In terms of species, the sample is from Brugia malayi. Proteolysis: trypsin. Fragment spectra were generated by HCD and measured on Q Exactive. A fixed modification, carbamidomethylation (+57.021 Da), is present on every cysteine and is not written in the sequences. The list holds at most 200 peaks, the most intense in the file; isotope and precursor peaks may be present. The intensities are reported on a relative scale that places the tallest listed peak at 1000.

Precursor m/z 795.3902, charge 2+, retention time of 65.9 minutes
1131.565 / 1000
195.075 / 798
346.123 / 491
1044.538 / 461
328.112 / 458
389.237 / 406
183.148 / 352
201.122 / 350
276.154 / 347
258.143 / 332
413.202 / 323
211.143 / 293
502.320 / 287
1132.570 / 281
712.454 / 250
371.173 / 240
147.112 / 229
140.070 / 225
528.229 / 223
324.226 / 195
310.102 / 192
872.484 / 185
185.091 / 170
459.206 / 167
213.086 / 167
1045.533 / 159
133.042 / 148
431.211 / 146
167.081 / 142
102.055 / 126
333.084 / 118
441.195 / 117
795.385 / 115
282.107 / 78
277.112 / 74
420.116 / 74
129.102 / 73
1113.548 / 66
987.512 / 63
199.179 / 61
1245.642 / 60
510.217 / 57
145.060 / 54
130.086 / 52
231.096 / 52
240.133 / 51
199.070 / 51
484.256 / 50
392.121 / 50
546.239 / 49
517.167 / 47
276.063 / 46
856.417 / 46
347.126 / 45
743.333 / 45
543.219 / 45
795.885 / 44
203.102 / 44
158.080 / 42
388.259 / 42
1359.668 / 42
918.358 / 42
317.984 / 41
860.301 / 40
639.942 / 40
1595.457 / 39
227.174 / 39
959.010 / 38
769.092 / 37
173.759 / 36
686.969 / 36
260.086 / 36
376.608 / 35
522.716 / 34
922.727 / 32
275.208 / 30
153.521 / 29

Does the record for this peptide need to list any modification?
No, none to report.

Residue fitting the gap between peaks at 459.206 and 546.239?
Peak-to-peak difference 87.033; matches serine (S), residue mass 87.032.

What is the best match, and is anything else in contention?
{"ETDISGDCPIIIEK": 0.99}

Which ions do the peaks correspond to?
102.055 [a1]; 129.102 [y1-H2O]; 130.086 [y1-NH3]; 133.042 [imm(C(cam))]; 145.060 [internal SG]; 147.112 [y1]; 183.148 [internal PI-CO]; 199.179 [internal II-CO]; 201.122 [internal IS]; 203.102 [a2]; 211.143 [internal PI]; 213.086 [b2-H2O]; 227.174 [internal II]; 231.096 [b2]; 258.143 [y2-H2O]; 260.086 [internal SGD]; 276.063 [internal DC]; 276.154 [y2]; 324.226 [internal PII]; 328.112 [b3-H2O]; 333.084 [internal GDC]; 346.123 [b3]; 347.126 [b3 13C]; 371.173 [internal CPI]; 389.237 [y3]; 420.116 [internal SGDC]; 431.211 [a4]; 441.195 [b4-H2O]; 459.206 [b4]; 484.256 [internal CPII]; 502.320 [y4]; 528.229 [b5-H2O]; 546.239 [b5]; 712.454 [y6]; 795.385 [precursor^2]; 795.885 [precursor^2 13C]; 860.301 [b8-H2O]; 872.484 [y7]; 987.512 [y8]; 1044.538 [y9]; 1045.533 [y9 13C]; 1113.548 [y10-H2O]; 1131.565 [y10]; 1132.570 [y10 13C]; 1359.668 [y12]

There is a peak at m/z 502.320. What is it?
The peak at m/z 502.320 belongs to y4, i.e. the last 4 residues (IIEK), charge 1+.

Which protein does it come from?
Vitellogenin domain-containing protein (Bm14109, A0A4E9FEZ1), residues 158 to 171.

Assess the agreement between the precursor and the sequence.
Error in ppm: +0.3 (calculated m/z 795.3900).

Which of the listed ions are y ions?
y1, y2, y3, y4, y6, y7, y8, y9, y10 and y12.